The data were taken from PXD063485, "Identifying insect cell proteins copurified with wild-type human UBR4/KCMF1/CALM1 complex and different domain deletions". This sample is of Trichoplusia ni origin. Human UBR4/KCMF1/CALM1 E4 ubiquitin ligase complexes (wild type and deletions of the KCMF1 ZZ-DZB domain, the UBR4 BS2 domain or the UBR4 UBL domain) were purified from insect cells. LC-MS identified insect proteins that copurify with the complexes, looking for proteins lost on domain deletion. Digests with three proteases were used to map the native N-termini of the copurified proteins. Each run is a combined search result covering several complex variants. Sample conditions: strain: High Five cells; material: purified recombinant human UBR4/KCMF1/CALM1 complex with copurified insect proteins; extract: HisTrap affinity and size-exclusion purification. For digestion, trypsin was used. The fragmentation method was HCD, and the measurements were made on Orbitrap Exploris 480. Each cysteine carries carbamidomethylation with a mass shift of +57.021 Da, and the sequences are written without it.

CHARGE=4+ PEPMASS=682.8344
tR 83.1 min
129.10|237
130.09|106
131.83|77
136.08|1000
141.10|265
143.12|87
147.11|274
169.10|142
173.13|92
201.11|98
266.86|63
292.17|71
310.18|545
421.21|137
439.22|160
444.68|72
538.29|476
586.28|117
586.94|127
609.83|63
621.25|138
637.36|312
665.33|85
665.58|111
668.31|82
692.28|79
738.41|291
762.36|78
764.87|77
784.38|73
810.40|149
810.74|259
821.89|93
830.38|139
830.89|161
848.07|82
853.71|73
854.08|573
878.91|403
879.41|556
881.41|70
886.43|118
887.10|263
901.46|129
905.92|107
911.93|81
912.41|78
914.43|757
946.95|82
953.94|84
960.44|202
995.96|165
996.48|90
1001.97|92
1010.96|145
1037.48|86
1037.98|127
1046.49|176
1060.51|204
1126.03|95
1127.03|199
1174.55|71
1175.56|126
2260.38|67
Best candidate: APMFVRDCIRTYTTDYTVVEYK
Assignment confidence: strong, 90%
Mods: only the fixed ones; Elemental formula: C122H186N30O37S2; Calculated monoisotopic mass: 2727.3037 Da; Precursor mass error: +1.8 ppm; Explained intensity: 58%; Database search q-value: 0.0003; From protein: Dedicator of cytokinesis protein 7 isoform X1 (LOC113501546, A0A7E5WCS8); Protein positions: 93-114; Observed mass: 2727.308 Da; Residues the ladder does not order: F4-D15
Fragment annotation:
147.11: y1
310.18: y2
439.22: y3
538.29: y4
637.36: y5
738.41: y6
901.46: y7
810.40: y19 3+
854.08: y20 3+
886.43: y21 3+
169.10: b2
914.43: b15 2+
995.96: b16 2+
1046.49: b17 2+
129.10: y1-H2O
130.09: y1-NH3
292.17: y2-H2O
421.21: y3-H2O
665.33: b11-H2O 2+
905.92: b15-NH3 2+
1037.48: b17-H2O 2+
1037.98: b17-NH3 2+
141.10: a2
136.08: Y immonium
810.74: y19 3+ 13C